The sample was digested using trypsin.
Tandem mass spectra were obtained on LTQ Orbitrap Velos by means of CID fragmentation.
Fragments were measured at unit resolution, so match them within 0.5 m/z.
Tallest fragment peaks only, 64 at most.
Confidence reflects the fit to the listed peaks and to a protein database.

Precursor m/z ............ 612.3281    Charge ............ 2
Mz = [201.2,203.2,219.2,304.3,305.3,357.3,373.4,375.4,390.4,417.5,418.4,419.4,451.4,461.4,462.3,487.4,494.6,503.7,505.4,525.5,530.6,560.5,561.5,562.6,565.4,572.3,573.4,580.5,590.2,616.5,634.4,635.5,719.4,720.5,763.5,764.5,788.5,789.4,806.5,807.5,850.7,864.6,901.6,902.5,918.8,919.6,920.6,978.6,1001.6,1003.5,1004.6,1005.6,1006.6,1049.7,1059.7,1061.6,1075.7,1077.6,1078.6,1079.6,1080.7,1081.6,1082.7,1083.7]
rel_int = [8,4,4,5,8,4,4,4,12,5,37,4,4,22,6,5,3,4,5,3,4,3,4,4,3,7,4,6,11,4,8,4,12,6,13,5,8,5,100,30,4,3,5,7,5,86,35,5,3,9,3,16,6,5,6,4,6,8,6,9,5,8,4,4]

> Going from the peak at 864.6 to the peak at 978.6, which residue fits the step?
For a gap of 114.0, the match is asparagine (N), with residue mass 114.0.

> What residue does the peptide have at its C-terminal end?
It is arginine (R).

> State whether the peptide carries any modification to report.
Yes, this peptide has an iTRAQ 8-plex tag on the N-terminus.

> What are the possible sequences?
1. [+304.2054]-ISEETNAR	99%

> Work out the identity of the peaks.
390.4 is a1+ | 418.4 is b1+ | 419.4 is b1+ isotope | 461.4 is y4+ | 462.3 is y4+ isotope | 487.4 is b2-H2O+ | 505.4 is b2+ | 572.3 is y5-H2O+ | 590.2 is y5+ | 616.5 is b3-H2O+ | 634.4 is b3+ | 635.5 is b3+ isotope | 719.4 is y6+ | 720.5 is y6+ isotope | 763.5 is b4+ | 764.5 is b4+ isotope | 788.5 is y7-H2O+ | 806.5 is y7+ | 807.5 is y7+ isotope | 864.6 is b5+ | 978.6 is b6+ | 1049.7 is b7+

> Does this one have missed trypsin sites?
Zero.

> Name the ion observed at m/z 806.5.
m/z 806.5 is due to y7+, that is, the last 7 residues (SEETNAR), charge 1+.

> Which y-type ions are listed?
y4, y5, y6 and y7.

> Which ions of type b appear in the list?
b1, b2, b3, b4, b5, b6 and b7.